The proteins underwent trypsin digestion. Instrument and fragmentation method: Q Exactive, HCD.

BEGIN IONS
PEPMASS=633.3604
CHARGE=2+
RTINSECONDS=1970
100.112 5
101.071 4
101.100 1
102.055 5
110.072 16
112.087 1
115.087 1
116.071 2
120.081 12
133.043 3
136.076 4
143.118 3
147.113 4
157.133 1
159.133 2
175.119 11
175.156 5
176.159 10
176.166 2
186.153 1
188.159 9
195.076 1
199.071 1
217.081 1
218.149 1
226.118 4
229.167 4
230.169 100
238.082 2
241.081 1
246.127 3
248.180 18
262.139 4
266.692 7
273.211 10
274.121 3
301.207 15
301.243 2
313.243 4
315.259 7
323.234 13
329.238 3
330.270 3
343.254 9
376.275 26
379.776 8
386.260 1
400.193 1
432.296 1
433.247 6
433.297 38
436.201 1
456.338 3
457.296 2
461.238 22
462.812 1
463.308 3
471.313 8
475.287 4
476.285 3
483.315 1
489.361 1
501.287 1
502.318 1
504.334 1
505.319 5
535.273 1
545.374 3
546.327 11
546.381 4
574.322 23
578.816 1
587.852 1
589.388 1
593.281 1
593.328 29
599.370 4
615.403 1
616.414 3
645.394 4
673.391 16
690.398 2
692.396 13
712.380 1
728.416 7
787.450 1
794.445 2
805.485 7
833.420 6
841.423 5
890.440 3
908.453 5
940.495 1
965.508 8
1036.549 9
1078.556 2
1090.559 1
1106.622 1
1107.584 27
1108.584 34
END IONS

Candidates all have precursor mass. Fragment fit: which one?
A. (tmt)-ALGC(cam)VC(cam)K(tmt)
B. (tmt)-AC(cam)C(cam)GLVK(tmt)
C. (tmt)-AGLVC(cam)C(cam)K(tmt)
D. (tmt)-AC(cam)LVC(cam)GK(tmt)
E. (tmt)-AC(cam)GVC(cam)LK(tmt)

Answer: D

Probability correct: 99%
Peak annotations: 133.043 [C(cam) immonium] | 230.169 [whole tag] | 273.211 [a1] | 301.207 [b1] | 376.275 [y1] | 433.247 [a2] | 433.297 [y2] | 461.238 [b2] | 546.327 [a3] | 574.322 [b3] | 593.328 [y3] | 645.394 [a4] | 673.391 [b4] | 692.396 [y4] | 805.485 [y5] | 833.420 [b5] | 890.440 [b6] | 965.508 [y6]